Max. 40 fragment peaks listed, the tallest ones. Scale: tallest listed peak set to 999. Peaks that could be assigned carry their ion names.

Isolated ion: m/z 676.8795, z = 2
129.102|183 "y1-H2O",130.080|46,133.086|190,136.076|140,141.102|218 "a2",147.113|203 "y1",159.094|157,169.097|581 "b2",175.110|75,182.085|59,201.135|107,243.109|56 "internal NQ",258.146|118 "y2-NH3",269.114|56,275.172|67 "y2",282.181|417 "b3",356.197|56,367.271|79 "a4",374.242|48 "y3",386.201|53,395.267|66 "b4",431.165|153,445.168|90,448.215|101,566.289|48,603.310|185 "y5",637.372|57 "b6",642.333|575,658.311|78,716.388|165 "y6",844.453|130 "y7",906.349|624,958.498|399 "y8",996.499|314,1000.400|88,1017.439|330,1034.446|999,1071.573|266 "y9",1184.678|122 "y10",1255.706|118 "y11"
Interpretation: PALLNQINDVQK, probability 0.99
Modifications: none; Formula: C59H101N17O19; Theoretical neutral mass: 1351.7460 Da; Mass error: -1.1 ppm; Matched intensity: 44%; Bonds covered: 10 of 11; Observed mass: 1351.744 Da; Residues the ladder does not order: N8-D9

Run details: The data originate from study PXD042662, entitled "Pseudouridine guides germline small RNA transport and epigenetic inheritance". The sample material stems from Arabidopsis thaliana. The study asks whether pseudouridine marks inherited germline small RNAs in Arabidopsis and mouse. This proteomics part immunoprecipitates GFP-tagged NHP2, a cofactor of the pseudouridine synthase DKC1, from Arabidopsis plants and compares it with control immunoprecipitations from wild-type Col-0 plants to find interacting proteins such as Argonautes. Proteins were cut into peptides with trypsin. Measured on Orbitrap Exploris 480.